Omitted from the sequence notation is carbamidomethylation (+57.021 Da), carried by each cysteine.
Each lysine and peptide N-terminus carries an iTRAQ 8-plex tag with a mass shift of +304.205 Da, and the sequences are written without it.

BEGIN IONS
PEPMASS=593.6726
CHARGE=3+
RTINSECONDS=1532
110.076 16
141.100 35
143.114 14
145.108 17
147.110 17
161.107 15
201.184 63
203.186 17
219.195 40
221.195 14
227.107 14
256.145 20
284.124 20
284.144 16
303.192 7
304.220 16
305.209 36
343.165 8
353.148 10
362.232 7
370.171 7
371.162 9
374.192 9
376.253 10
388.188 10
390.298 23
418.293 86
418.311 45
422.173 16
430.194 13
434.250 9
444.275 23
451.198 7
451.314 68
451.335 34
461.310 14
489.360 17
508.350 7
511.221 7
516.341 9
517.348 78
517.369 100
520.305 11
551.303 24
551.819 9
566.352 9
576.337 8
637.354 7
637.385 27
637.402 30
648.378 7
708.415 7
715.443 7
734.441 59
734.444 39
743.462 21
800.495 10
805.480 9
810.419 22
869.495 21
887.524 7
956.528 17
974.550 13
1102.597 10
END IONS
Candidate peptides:
1. IVPEGSSAPWK (high)
Matched intensity: 34%
Bond coverage: 9 of 10
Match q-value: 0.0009
From protein: Secondary thiamine-phosphate synthase enzyme (Ahy_B04g070768, A0A444ZIV6)
Species: Arachis hypogaea
Stretches of unproven order: P3-E4
Fragment matches: 451.314: y1; 637.402: y2; 734.444: y3; 805.480: y4; 418.293: b1; 517.369: b2; 743.462: b4; 800.495: b5; 887.524: b6; 974.550: b7; 869.495: b6-H2O; 956.528: b7-H2O; 390.298: a1; 284.124: internal PEG; 343.165: internal SSAP

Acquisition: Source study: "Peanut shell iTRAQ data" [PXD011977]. Origin (species): Arachis hypogaea. The sample: run type: fraction series; material: shell; extract: high-pH reversed-phase peptide fraction; itraq channels: mixed treatment conditions. Protein cleavage by trypsin. Recorded on TripleTOF 5600.